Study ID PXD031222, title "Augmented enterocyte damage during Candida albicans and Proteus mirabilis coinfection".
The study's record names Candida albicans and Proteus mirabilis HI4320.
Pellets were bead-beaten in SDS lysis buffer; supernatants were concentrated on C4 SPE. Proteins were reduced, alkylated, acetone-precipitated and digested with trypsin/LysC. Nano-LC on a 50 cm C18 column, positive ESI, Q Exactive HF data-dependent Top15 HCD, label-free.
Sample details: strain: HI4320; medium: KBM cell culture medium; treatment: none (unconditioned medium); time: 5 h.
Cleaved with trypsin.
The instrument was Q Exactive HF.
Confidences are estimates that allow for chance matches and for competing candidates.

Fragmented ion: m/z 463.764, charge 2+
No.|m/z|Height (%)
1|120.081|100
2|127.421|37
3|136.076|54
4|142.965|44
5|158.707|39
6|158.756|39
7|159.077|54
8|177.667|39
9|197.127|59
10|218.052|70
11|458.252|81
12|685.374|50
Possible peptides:
* QLNLPWR: fairly confident, 90%
Modifications: none; Formula: C43H67N13O10; Explained intensity: 20%; Protein's organism: Proteus mirabilis; Precursor neutral mass: 925.513 Da; Residues whose order the peaks leave open: Q1-L2, N3-L4, P5-R7
Assigned peaks:
458.252	y3
685.374	y5